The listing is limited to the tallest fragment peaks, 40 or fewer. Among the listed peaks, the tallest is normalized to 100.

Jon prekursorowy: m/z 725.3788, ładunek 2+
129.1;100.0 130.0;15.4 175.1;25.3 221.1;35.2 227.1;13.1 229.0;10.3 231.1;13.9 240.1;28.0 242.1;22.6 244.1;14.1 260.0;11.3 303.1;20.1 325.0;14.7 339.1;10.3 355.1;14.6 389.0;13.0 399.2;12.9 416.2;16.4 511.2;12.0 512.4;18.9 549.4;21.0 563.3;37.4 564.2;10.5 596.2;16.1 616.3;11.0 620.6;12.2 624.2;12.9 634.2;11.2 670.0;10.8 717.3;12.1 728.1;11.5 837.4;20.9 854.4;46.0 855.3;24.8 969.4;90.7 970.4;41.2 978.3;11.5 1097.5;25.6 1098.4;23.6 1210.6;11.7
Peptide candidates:
  [Ammonia-loss]-QQLKDQYFIQR (likely, 65%)
  [Ammonia-loss]-QQLKDQYFLQR (long shot, 35%)
Labelled peaks for the leading candidate: y1 = 175.1; y2 = 303.1; y3 = 416.2; y4 = 563.3; y6 = 854.4; y7 = 969.4; y8 = 1097.5; y8^2 = 549.4; y9 = 1210.6; y10^2 = 670.0; b2 = 240.1; b5 = 596.2; y3-17 = 399.2; y6-17 = 837.4; y4 M+1 = 564.2; y6 M+1 = 855.3; y7 M+1 = 970.4

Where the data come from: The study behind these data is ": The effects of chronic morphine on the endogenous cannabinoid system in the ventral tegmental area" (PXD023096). The sample analysed here came from Rattus norvegicus. Conditions of this sample: strain: Sprague Dawley; material: ventral tegmental area tissue; extract: RIPA lysate, SDS-PAGE in-gel trypsin digest. Source instrument: Orbitrap Fusion Lumos. Fragment tolerance: 0.5 m/z.